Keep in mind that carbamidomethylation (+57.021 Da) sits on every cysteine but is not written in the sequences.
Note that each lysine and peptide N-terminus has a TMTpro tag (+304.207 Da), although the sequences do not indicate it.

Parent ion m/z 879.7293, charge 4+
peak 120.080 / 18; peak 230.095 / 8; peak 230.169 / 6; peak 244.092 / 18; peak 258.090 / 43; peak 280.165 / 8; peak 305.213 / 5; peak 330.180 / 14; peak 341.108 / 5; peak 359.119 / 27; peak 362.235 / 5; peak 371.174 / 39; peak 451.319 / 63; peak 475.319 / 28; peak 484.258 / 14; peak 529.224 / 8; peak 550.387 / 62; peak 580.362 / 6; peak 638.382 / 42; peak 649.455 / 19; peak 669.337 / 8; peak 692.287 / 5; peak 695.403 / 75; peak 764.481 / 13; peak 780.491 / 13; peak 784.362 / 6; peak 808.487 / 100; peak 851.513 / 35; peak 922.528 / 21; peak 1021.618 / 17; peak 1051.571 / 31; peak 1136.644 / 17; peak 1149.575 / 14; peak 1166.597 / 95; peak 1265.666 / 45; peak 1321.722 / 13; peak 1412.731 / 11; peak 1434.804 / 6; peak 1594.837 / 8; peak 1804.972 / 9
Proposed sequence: GLYGINEDVFLSVPCILGQN[Deamidated]GISDVVK [confident, 99%]
Mods: deamidation on N20
Molecular formula: C146[13C]14H257N33[15N]4O48S
Precursor mass error: +0.1 ppm
Backbone bonds with an ion: 20 of 26
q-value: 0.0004
Source protein: L-lactate dehydrogenase A chain (Ldha, P06151)
Position in protein: 279-305
Marked peaks:
ion	m/z
imm F	120.080
int PC-CO	230.095
int NE	244.092
int PC	258.090
tag ion	305.213
int NED-H2O	341.108
int NED	359.119
b(1)	362.235
int PCI	371.174
y(1)	451.319
b(2)	475.319
int PCIL	484.258
y(2)	550.387
b(3)	638.382
y(3)	649.455
int PCILGQ	669.337
b(4)	695.403
y(4)	764.481
a(5)	780.491
b(5)	808.487
y(5)	851.513
b(6)	922.528
y(7)	1021.618
b(7)	1051.571
y(8)	1136.644
b(8)-NH3	1149.575
b(8)	1166.597
b(9)	1265.666
y(10)	1321.722
b(10)	1412.731
y(11)	1434.804
b(12)-H2O	1594.837
y(14)	1804.972

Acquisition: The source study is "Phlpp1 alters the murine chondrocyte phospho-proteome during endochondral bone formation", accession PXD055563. Source organism: Mus musculus. Experimental condition: material: chondrocytes; extract: total protein (unenriched); fraction: 10. Protein cleavage by trypsin. Which instrument? Orbitrap Fusion Lumos.